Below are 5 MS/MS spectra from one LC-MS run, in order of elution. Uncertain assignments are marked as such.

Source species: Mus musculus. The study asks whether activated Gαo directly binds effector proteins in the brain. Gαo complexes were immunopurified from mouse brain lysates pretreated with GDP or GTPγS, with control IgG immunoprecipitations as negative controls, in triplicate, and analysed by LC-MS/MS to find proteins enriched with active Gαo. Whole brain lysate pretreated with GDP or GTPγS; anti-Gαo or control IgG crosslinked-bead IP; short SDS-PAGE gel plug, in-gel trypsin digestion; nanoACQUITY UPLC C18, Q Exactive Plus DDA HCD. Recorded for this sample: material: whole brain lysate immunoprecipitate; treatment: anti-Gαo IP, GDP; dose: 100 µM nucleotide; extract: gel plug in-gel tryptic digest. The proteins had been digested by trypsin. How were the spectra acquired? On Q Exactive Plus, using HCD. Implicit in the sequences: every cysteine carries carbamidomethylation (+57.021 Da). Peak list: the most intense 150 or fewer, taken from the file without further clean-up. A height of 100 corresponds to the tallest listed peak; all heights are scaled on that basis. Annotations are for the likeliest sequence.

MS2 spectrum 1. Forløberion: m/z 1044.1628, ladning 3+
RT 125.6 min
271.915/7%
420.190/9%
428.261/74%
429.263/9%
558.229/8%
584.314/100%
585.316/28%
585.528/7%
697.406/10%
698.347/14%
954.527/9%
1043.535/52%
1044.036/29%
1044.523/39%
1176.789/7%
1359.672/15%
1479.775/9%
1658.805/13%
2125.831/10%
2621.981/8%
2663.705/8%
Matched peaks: no ion series assigned
Candidate sequences: not identified

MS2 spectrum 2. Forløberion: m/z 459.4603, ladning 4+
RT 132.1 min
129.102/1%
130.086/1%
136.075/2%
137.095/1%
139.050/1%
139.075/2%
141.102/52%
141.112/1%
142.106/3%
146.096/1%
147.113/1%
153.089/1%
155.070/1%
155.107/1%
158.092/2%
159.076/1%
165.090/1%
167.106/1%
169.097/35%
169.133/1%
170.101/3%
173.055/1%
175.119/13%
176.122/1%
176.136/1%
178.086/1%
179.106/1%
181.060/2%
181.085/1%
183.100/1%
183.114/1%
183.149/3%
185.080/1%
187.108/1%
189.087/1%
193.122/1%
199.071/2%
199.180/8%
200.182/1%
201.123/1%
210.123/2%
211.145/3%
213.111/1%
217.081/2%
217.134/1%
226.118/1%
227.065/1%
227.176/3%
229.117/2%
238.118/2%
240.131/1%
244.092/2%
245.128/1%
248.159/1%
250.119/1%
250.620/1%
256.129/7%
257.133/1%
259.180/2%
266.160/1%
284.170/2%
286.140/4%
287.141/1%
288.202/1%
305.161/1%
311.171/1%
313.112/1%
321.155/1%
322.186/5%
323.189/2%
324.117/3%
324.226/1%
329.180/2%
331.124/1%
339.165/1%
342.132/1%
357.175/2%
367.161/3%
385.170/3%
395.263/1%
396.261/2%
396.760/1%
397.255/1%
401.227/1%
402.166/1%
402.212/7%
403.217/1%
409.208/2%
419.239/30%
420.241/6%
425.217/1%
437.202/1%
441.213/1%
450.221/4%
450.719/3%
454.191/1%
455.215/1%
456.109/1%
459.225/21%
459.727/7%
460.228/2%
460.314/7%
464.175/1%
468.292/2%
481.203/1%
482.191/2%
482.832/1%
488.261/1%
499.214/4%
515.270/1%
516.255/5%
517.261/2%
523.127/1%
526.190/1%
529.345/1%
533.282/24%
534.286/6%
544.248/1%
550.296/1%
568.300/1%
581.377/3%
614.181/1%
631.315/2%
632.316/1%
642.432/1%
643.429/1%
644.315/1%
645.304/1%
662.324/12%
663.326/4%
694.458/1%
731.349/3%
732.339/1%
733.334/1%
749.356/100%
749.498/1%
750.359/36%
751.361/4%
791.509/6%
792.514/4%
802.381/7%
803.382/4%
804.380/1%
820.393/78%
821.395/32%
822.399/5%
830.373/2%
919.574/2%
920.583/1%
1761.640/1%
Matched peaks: no ion series assigned
Candidate sequences: no confident match

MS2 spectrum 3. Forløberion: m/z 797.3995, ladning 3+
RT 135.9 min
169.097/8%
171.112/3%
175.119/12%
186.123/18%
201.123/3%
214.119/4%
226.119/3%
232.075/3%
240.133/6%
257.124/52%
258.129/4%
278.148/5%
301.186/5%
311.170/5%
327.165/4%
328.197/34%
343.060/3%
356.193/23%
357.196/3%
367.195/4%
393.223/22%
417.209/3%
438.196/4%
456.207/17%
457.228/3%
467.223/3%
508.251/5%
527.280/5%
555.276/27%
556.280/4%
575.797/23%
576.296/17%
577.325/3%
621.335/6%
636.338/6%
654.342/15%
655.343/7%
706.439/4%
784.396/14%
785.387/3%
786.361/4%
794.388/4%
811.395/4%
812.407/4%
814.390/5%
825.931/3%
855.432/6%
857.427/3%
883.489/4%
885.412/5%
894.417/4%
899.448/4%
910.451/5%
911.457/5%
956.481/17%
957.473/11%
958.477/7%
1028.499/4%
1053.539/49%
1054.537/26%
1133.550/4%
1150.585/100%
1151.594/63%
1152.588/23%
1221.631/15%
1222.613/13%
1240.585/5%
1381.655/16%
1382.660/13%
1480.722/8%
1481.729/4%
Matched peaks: no ion series assigned
Candidate sequences: not identified

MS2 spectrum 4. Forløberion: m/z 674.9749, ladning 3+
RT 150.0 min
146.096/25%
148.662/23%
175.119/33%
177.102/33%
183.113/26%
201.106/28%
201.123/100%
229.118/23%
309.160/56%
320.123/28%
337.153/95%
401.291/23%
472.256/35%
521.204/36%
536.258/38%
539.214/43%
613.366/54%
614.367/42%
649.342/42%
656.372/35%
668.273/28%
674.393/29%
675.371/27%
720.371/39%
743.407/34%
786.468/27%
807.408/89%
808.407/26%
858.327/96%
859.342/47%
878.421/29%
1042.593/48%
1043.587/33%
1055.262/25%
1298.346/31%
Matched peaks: no ion series assigned
Candidate sequences: not identified

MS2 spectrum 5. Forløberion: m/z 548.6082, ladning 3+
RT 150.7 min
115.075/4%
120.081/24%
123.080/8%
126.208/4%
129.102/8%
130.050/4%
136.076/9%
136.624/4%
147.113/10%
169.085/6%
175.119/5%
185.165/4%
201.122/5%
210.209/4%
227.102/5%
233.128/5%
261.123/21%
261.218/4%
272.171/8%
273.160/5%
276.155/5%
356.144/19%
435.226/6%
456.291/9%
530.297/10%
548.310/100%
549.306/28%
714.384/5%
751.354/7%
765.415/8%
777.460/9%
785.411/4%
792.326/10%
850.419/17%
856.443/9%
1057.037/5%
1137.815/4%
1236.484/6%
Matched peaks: no ion series assigned
Candidate sequences: unidentified